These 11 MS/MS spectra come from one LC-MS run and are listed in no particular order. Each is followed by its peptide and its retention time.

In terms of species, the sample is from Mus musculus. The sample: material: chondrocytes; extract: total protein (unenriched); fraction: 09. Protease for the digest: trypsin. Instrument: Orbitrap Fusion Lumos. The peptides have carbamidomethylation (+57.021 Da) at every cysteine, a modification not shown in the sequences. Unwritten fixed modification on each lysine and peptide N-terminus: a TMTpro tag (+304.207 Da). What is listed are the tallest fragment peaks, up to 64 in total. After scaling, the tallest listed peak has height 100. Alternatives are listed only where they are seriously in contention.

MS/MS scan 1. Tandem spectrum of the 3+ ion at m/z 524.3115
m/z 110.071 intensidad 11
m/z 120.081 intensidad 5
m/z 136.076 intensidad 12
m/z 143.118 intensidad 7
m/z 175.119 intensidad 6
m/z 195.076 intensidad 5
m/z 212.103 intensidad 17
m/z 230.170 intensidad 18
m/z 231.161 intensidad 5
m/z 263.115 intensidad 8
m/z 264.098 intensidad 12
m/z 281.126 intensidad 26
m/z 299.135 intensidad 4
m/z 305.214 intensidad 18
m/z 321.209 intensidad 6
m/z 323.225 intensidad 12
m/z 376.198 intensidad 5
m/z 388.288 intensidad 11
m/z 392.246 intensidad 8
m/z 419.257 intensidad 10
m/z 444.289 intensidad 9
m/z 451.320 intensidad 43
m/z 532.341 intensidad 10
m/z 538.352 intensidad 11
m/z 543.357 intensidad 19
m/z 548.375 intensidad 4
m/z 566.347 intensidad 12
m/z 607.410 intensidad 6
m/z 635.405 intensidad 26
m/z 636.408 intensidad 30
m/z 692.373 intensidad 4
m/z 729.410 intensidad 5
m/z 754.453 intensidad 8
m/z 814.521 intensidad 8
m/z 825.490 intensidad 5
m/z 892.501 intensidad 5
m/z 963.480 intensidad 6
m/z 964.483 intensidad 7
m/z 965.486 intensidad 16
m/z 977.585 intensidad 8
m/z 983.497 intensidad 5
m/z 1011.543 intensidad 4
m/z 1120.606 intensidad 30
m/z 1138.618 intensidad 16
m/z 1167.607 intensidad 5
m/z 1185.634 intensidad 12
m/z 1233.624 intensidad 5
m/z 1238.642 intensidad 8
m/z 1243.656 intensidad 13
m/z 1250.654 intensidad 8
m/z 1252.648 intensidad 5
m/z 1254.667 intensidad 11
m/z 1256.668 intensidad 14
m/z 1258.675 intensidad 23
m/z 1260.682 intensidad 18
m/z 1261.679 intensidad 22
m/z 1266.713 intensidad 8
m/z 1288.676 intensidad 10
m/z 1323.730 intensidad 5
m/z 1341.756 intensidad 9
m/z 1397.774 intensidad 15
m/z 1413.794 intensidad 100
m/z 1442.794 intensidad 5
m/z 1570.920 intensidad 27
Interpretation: RVPNAYDK
Confidence in the match: 0.99
Assigned peaks: 451.320 y1 | 566.347 y2 | 729.410 y3 | 1011.543 y6 | 231.161 b1++ | 1120.606 b7 | 543.357 b2-NH3 | 754.453 b4-NH3 | 825.490 b5-NH3 | 1570.920 parent | 136.076 immonium Y | 305.214 intact tag
RT: 46.2 min

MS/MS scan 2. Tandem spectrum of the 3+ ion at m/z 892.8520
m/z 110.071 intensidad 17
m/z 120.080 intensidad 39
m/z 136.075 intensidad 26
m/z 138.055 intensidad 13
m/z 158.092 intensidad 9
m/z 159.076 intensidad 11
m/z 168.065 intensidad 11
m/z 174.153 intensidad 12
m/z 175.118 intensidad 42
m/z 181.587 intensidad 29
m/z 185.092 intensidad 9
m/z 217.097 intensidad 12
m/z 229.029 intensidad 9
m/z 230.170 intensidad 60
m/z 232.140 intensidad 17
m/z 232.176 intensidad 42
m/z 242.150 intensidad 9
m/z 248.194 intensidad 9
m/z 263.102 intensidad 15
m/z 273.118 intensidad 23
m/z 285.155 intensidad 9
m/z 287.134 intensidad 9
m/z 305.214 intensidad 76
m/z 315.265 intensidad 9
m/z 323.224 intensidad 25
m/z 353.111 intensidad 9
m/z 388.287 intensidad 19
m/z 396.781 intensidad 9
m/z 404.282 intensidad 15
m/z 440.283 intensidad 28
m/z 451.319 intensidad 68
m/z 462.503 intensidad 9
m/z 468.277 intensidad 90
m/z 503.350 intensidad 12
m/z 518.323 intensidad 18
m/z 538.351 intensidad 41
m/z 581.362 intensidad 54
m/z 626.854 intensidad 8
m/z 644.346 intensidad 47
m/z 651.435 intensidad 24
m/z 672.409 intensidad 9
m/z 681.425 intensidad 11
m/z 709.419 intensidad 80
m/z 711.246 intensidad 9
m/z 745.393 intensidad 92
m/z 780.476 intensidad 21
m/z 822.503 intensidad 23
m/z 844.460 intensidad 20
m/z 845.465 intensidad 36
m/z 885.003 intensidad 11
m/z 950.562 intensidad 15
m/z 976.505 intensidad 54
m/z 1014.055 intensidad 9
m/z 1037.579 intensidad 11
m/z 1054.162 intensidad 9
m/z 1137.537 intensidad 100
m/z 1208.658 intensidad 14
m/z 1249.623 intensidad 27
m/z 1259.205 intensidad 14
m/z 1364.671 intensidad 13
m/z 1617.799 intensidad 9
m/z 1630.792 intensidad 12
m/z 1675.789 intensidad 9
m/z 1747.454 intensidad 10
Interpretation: YLQLQQEKEQELSK
Confidence in the match: 0.99
Assigned peaks: 451.319 y1 | 538.351 y2 | 651.435 y3 | 780.476 y4 | 1037.579 y6 | 468.277 b1 | 581.362 b2 | 709.419 b3 | 822.503 b4 | 950.562 b5 | 885.003 b9++ | 440.283 a1 | 681.425 a3 | 136.075 immonium Y | 305.214 intact tag
RT: 81.6 min

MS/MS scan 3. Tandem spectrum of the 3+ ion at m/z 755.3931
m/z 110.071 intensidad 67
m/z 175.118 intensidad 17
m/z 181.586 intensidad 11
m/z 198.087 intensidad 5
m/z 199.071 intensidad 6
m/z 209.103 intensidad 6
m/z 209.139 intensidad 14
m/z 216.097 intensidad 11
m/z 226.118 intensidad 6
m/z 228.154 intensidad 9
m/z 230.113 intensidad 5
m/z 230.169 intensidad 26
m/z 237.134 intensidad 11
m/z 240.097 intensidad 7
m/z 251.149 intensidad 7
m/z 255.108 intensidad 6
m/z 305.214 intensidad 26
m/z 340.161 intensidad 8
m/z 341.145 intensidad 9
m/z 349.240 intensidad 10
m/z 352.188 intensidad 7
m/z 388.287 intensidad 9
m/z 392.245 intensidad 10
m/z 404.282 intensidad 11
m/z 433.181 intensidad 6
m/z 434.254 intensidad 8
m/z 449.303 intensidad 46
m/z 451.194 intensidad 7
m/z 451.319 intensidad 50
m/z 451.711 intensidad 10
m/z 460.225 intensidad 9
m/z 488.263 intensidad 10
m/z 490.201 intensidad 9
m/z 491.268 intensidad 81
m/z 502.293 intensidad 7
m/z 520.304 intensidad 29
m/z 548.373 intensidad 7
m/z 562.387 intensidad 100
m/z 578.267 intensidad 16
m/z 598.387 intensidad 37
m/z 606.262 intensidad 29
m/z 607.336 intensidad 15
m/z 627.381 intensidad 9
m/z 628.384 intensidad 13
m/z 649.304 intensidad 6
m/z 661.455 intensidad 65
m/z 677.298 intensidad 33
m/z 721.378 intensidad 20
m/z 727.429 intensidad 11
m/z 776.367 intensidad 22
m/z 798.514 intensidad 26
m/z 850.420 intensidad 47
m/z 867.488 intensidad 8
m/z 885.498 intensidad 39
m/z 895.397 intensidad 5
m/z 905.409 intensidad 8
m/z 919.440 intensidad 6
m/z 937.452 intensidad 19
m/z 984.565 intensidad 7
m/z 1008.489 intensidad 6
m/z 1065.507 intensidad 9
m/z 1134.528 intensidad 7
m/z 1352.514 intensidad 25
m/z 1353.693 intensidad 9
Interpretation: SQSNESAGSQVGTEFK
Confidence in the match: 0.99
Assigned peaks: 451.319 y1 | 598.387 y2 | 727.429 y3 | 885.498 y5 | 984.565 y6 | 392.245 b1 | 520.304 b2 | 607.336 b3 | 721.378 b4 | 850.420 b5 | 937.452 b6 | 1008.489 b7 | 1065.507 b8 | 867.488 y5-H2O | 502.293 b2-H2O | 919.440 b6-H2O | 1134.528 b9-H2O | 198.087 internal SAG-H2O | 216.097 internal SAG | 305.214 intact tag
RT: 59.1 min

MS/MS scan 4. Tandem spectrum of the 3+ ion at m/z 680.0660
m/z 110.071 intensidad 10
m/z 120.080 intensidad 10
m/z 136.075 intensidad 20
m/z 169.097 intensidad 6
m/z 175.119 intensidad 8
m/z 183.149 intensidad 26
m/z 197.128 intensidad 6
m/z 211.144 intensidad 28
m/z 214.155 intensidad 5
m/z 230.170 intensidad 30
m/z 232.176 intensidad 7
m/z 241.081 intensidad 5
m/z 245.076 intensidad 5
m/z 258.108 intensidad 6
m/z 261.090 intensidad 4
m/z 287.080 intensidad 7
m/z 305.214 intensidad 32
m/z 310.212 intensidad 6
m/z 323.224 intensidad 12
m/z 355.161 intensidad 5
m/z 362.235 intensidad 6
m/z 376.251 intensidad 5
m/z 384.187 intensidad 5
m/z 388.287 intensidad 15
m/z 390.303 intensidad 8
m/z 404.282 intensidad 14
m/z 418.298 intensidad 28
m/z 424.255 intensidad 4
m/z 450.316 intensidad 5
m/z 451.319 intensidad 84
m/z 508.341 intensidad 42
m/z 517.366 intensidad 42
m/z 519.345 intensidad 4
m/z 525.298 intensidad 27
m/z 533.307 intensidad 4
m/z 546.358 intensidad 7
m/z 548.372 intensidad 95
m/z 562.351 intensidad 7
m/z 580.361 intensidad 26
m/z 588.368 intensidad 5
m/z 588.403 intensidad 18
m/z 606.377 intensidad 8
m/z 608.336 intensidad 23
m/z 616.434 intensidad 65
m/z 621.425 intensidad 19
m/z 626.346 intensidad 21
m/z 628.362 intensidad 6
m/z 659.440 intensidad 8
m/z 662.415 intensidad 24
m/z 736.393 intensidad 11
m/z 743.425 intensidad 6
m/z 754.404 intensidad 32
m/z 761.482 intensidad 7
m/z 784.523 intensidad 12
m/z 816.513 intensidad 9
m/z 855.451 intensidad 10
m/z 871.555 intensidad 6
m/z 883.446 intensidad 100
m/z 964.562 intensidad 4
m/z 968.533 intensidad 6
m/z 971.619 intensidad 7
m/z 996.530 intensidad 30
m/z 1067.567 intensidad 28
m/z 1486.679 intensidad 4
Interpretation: GYTQELAPLVNPK
Confidence in the match: 0.99
Assigned peaks: 451.319 y1 | 548.372 y2 | 662.415 y3 | 761.482 y4 | 971.619 y6 | 362.235 b1 | 525.298 b2 | 626.346 b3 | 754.404 b4 | 883.446 b5 | 996.530 b6 | 1067.567 b7 | 608.336 b3-H2O | 736.393 b4-H2O | 855.451 a5 | 968.533 a6 | 169.097 internal AP | 183.149 internal PL-CO | 211.144 internal PL | 258.108 internal QE | 310.212 internal PLV | 424.255 internal PLVN | 136.075 immonium Y | 305.214 intact tag
RT: 93.3 min

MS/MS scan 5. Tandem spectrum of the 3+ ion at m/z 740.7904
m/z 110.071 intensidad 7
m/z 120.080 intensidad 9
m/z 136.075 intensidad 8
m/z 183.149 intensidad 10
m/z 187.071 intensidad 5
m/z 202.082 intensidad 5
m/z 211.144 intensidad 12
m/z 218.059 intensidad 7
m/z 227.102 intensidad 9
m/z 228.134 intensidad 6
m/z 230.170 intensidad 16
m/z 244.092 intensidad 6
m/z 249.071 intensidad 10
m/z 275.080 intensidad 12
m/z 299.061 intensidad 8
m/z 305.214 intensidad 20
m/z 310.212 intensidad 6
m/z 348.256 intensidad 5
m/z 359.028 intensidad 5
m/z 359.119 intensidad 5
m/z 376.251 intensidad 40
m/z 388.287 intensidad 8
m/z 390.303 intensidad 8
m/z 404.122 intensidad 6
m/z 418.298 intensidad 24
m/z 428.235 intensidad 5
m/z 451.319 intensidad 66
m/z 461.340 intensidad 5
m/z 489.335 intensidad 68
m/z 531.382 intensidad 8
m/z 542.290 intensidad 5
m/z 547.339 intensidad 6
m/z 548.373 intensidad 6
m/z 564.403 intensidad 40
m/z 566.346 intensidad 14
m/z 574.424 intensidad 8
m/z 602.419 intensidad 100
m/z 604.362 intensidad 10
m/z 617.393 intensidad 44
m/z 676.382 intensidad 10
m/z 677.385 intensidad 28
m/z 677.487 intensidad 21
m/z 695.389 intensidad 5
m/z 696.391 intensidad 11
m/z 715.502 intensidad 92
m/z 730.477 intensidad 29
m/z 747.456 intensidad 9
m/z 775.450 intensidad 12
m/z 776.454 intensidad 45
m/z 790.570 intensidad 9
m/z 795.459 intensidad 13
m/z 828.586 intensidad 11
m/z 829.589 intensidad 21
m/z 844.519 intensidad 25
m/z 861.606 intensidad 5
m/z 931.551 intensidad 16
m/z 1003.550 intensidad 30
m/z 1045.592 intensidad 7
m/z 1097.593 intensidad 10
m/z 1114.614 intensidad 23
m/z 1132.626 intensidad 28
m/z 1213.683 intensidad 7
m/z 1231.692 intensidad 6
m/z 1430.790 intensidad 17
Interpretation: AIQLNSNSVQALLLK
Confidence in the match: 0.99
Assigned peaks: 451.319 y1 | 564.403 y2 | 677.487 y3 | 790.570 y4 | 861.606 y5 | 376.251 b1 | 489.335 b2 | 617.393 b3 | 730.477 b4 | 844.519 b5 | 931.551 b6 | 1045.592 b7 | 1132.626 b8 | 1231.692 b9 | 1430.790 b11 | 1114.614 b8-H2O | 1213.683 b9-H2O | 348.256 a1 | 461.340 a2 | 202.082 internal NS | 228.134 internal LN | 305.214 intact tag
RT: 112.5 min

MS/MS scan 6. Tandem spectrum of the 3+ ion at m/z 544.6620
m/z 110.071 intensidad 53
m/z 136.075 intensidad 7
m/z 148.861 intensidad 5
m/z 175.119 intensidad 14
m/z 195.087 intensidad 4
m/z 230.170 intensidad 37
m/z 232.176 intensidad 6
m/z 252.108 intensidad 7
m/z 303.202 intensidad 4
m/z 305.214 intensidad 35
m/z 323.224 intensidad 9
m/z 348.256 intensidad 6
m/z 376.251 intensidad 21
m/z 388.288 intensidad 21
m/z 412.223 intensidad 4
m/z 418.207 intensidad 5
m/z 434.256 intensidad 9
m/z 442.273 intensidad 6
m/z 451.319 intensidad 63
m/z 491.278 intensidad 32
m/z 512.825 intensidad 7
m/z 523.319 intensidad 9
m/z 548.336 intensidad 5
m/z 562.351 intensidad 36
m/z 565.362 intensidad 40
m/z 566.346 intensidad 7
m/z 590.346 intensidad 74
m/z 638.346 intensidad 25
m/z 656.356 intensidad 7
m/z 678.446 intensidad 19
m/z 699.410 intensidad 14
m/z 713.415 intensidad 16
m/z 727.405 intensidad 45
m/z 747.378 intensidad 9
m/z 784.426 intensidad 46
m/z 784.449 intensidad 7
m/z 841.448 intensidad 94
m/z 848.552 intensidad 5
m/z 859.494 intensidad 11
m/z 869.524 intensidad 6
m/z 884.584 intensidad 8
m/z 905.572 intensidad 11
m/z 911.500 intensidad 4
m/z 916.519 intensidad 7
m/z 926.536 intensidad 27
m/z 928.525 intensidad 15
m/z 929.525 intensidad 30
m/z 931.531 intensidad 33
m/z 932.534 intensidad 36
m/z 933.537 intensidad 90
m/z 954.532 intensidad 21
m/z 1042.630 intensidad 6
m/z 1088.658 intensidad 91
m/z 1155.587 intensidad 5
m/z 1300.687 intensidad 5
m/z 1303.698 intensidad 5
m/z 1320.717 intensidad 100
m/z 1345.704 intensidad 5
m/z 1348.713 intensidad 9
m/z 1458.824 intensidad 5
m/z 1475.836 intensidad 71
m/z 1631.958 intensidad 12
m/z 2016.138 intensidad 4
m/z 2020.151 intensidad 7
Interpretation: EGVHGGLINK
Confidence in the match: 0.99
Assigned peaks: 451.319 y1 | 565.362 y2 | 678.446 y3 | 848.552 y5 | 905.572 y6 | 1042.630 y7 | 434.256 b1 | 491.278 b2 | 590.346 b3 | 727.405 b4 | 784.426 b5 | 841.448 b6 | 954.532 b7 | 548.336 y2-NH3 | 412.223 b6-H2O++ | 562.351 a3 | 699.410 a4 | 926.536 a7 | 252.108 internal HGG | 110.071 immonium H | 305.214 intact tag
RT: 55.6 min

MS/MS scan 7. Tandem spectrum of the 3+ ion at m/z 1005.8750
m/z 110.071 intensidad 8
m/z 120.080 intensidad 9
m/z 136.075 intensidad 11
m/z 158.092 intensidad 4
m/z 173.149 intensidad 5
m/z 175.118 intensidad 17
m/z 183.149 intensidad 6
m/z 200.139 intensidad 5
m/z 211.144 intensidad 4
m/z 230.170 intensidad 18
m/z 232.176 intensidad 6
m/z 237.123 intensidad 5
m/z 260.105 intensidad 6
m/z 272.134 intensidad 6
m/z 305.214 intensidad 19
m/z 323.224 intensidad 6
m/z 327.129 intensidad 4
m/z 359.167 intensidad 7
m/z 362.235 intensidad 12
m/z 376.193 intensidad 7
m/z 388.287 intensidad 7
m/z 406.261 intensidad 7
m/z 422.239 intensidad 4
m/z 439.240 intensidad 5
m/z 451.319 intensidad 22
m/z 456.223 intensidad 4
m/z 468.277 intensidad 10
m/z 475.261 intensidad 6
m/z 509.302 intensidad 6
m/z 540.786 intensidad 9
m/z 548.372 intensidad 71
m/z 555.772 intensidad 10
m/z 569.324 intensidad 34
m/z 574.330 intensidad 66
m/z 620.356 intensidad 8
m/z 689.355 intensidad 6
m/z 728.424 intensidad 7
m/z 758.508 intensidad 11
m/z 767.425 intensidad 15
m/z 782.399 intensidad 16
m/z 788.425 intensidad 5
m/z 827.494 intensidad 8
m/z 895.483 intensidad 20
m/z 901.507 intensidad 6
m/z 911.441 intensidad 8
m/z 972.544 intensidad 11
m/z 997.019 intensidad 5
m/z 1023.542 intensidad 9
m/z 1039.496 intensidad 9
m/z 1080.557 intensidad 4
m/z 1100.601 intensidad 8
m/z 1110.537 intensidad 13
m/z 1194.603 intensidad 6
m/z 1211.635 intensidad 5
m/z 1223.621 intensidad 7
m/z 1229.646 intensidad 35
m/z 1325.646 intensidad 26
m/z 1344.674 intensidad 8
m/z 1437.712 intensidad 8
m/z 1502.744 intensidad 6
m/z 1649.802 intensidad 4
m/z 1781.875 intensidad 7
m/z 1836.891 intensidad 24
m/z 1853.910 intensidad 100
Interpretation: YTPTQQGNMQVLVTYGGDPIPK
Confidence in the match: 0.99
Assigned peaks: 451.319 y1 | 548.372 y2 | 758.508 y4 | 468.277 b1 | 569.324 b2 | 767.425 b4 | 895.483 b5 | 1023.542 b6 | 1080.557 b7 | 1194.603 b8 | 1325.646 b9 | 327.129 internal GGDP | 136.075 immonium Y | 305.214 intact tag
Looks chimeric with: GFGTDEQAIVDVVSNR [z=2] - 175.118 y1 | 376.193 y3 | 475.261 y4 | 509.302 b2 | 574.330 y5 | 689.355 y6 | 782.399 b5 | 788.425 y7 | 901.507 y8 | 911.441 b6 | 972.544 y9 | 1039.496 b7 | 1100.601 y10 | 1110.537 b8 | 1223.621 b9 | 1229.646 y11 | 1344.674 y12 | 1437.712 b11 | 1502.744 y14 | 1649.802 y15
RT: 100.0 min

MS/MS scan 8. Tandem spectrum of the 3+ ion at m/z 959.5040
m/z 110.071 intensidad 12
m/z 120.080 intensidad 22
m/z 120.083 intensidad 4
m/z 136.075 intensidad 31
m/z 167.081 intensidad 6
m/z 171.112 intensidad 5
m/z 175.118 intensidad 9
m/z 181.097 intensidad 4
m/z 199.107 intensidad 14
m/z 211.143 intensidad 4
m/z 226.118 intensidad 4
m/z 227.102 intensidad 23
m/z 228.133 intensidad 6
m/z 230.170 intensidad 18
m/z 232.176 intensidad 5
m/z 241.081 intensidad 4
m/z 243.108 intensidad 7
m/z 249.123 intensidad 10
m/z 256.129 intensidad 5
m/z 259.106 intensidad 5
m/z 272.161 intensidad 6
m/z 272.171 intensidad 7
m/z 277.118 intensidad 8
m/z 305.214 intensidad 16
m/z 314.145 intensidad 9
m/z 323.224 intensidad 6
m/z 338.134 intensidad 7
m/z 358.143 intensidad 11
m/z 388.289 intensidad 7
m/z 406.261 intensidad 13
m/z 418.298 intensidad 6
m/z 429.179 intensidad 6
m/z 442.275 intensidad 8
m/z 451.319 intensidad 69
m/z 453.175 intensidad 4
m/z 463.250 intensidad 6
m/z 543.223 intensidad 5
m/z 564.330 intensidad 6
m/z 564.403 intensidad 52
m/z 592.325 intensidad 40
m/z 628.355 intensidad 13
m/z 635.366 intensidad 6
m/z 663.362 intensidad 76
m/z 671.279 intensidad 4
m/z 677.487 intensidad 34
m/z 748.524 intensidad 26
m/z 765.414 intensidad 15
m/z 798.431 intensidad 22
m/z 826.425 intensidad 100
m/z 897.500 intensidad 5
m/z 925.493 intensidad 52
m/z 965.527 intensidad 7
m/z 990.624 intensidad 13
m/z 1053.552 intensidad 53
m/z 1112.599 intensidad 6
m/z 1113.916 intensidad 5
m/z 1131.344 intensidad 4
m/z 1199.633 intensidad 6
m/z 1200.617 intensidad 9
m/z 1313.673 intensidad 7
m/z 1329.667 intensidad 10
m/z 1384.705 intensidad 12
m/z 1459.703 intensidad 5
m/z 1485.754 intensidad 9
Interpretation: TGEAYVQFEEPEMANQALLK
Confidence in the match: 0.99
Assigned peaks: 451.319 y1 | 564.403 y2 | 677.487 y3 | 748.524 y4 | 990.624 y6 | 406.261 b1 | 592.325 b3 | 663.362 b4 | 826.425 b5 | 925.493 b6 | 1053.552 b7 | 1200.617 b8 | 1329.667 b9 | 765.414 y11-H2O++ | 564.330 a3 | 635.366 a4 | 798.431 a5 | 897.500 a6 | 199.107 internal EP-CO | 227.102 internal EP | 228.133 internal VQ | 243.108 internal NQ | 249.123 internal FE-CO | 259.106 internal FE-H2O | 277.118 internal FE | 314.145 internal ANQ | 358.143 internal PEM | 429.179 internal PEMA | 543.223 internal PEMAN | 671.279 internal PEMANQ | 120.080 immonium F | 136.075 immonium Y | 305.214 intact tag
RT: 101.6 min

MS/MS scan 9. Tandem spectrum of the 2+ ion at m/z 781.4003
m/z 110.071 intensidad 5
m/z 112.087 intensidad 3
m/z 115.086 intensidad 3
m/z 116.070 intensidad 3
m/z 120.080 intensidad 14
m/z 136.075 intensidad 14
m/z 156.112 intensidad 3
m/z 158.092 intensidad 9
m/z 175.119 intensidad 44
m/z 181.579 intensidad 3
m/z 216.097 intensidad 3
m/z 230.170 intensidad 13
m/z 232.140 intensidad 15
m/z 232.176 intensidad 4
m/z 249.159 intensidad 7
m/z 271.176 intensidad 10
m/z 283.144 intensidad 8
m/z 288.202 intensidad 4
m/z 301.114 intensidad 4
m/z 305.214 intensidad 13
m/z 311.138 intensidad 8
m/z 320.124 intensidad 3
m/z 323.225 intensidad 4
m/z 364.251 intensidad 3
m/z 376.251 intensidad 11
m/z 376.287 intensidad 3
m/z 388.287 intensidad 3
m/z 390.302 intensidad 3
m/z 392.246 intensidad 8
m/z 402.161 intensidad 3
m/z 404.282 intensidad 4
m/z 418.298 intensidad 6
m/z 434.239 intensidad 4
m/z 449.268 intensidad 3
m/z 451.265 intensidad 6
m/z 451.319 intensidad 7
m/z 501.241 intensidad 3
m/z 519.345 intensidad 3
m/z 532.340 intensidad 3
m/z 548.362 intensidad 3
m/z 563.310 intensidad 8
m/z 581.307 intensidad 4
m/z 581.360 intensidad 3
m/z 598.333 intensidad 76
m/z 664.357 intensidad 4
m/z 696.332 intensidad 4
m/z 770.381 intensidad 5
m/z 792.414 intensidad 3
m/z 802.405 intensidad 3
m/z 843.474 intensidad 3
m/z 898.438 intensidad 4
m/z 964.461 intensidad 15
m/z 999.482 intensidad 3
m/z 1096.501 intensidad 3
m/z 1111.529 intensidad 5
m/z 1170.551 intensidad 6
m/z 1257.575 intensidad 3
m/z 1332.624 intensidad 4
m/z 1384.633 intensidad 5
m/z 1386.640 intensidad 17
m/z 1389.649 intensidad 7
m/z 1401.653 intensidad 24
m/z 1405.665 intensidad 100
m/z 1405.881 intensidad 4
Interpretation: SGNTQGDFYIR
Confidence in the match: 0.99
Assigned peaks: 175.119 y1 | 288.202 y2 | 451.265 y3 | 598.333 y4 | 770.381 y6 | 898.438 y7 | 999.482 y8 | 1170.551 y10 | 392.246 b1 | 449.268 b2 | 563.310 b3 | 664.357 b4 | 792.414 b5 | 964.461 b7 | 1111.529 b8 | 158.092 y1-NH3 | 271.176 y2-NH3 | 434.239 y3-NH3 | 581.307 y4-NH3 | 696.332 y5-NH3 | 1096.501 y9-NH3 | 1257.575 b9-NH3 | 364.251 a1 | 216.097 internal NT | 283.144 internal FY-CO | 301.114 internal QGD | 311.138 internal FY | 320.124 internal GDF | 402.161 internal TQGD | 112.087 immonium R-NH3 | 120.080 immonium F | 136.075 immonium Y | 305.214 intact tag
RT: 60.9 min

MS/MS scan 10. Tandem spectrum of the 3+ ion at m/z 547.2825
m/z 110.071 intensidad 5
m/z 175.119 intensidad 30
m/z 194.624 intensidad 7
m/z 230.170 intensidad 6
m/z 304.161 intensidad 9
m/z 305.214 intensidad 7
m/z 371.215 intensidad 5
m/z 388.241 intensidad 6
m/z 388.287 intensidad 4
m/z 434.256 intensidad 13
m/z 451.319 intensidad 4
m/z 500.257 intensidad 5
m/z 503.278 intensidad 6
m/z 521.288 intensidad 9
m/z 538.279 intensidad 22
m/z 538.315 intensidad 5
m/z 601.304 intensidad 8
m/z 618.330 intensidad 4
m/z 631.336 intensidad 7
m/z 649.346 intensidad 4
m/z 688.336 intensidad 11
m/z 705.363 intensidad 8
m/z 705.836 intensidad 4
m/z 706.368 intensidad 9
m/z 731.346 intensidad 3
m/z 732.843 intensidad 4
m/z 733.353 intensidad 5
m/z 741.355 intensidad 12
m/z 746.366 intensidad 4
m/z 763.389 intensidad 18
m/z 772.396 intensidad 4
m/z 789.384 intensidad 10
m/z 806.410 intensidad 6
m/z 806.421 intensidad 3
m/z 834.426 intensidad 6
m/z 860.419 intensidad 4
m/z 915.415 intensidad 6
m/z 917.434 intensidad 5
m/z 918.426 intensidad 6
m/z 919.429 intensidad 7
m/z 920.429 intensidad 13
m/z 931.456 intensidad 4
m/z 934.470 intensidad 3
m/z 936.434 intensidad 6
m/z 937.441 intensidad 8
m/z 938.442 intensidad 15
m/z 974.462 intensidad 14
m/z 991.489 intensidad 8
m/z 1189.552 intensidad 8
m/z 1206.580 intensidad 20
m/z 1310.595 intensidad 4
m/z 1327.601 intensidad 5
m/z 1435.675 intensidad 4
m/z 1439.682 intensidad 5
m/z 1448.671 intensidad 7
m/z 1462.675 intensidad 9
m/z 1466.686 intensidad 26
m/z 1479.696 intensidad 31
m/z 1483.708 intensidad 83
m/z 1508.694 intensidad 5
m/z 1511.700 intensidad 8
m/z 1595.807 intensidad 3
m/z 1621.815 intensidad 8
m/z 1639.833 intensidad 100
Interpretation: ESQGGATSTEGRR
Confidence in the match: 0.99
Assigned peaks: 175.119 y1 | 388.241 y3 | 194.624 y3++ | 618.330 y5 | 705.363 y6 | 806.410 y7 | 934.470 y9 | 991.489 y10 | 1206.580 y12 | 434.256 b1 | 521.288 b2 | 649.346 b3 | 706.368 b4 | 763.389 b5 | 834.426 b6 | 371.215 y3-NH3 | 500.257 y4-NH3 | 601.304 y5-NH3 | 688.336 y6-NH3 | 789.384 y7-NH3 | 860.419 y8-NH3 | 917.434 y9-NH3 | 974.462 y10-NH3 | 1189.552 y12-NH3 | 503.278 b2-H2O | 631.336 b3-H2O | 746.366 b5-NH3 | 1639.833 parent | 305.214 intact tag
RT: 15.5 min

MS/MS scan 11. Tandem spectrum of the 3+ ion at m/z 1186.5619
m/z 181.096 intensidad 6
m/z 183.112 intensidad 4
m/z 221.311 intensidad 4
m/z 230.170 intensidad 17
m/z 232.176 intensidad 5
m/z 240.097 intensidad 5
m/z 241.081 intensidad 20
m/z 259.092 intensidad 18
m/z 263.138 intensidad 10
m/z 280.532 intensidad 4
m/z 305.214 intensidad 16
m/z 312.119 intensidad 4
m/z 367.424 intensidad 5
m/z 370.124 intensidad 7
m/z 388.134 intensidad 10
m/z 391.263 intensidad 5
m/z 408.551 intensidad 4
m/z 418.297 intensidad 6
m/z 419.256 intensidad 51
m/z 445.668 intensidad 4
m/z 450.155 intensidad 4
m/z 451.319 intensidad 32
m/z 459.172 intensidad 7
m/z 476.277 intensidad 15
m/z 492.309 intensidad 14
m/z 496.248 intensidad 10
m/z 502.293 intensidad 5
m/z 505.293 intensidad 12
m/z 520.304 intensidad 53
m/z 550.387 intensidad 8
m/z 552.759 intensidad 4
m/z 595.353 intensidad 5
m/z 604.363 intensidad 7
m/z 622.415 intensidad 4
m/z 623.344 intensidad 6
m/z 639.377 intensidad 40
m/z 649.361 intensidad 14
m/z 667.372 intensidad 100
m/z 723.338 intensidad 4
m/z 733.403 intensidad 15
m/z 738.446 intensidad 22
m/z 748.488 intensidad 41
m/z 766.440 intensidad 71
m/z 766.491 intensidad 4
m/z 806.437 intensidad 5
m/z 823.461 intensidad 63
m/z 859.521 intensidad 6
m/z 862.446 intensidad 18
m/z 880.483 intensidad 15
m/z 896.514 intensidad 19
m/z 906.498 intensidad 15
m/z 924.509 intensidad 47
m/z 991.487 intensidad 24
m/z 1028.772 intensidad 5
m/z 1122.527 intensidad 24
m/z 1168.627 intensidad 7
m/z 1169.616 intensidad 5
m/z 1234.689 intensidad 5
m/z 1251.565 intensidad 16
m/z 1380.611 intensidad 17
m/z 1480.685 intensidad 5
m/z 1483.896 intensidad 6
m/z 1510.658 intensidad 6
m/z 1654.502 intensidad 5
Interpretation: AEVEEEMEEEEAEEEQVVEEEPTVK
Confidence in the match: 0.99
Assigned peaks: 451.319 y1 | 550.387 y2 | 748.488 y4 | 1234.689 y8 | 667.372 y9++ | 505.293 b2 | 604.363 b3 | 733.403 b4 | 862.446 b5 | 991.487 b6 | 1122.527 b7 | 1251.565 b8 | 1380.611 b9 | 859.521 y5-H2O | 370.124 internal EEE-H2O | 388.134 internal EEE | 459.172 internal EEEA | 305.214 intact tag
RT: 99.4 min